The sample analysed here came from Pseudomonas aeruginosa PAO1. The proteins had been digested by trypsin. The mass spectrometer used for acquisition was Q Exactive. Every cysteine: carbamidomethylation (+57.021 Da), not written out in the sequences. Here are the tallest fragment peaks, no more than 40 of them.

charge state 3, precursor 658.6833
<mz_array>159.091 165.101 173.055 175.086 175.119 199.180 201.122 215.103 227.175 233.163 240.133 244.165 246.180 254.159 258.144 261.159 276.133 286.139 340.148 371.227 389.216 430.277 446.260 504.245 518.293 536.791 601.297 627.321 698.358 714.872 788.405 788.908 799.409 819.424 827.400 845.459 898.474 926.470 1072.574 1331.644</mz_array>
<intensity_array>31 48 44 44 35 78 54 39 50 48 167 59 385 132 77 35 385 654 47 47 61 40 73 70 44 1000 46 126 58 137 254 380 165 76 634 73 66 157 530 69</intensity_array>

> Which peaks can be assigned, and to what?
{"246.180": "y2 +VK", "446.260": "y4 +AE", "819.424": "y7 +PFE", "1072.574": "y9 +PR", "536.791": "y9^2", "714.872": "y12^2 +QID", "788.405": "y13^2 +F", "173.055": "b2 +GD", "286.139": "b3 +L", "258.144": "a3", "199.180": "LL-CO internal", "227.175": "LL internal", "233.163": "LF-CO internal", "254.159": "PR internal", "261.159": "LF internal", "276.133": "FQ internal", "389.216": "LFQ internal", "504.245": "FQID internal", "627.321": "PRPFE internal", "698.358": "PRPFEA internal", "788.908": "y13^2 iso1"}

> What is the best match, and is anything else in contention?
GDLLFQIDPRPFEAEVK
How sure: near certain

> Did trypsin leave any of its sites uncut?
No missed sites.

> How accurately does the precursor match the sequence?
The calculated m/z comes out at 658.6826, for an error of +1.1 ppm.

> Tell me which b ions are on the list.
b2 and b3.

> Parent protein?
Resistance-Nodulation-Cell Division (RND) multidrug efflux membrane fusion protein MexE (mexE, Q9I0Y9), residues 89 to 105.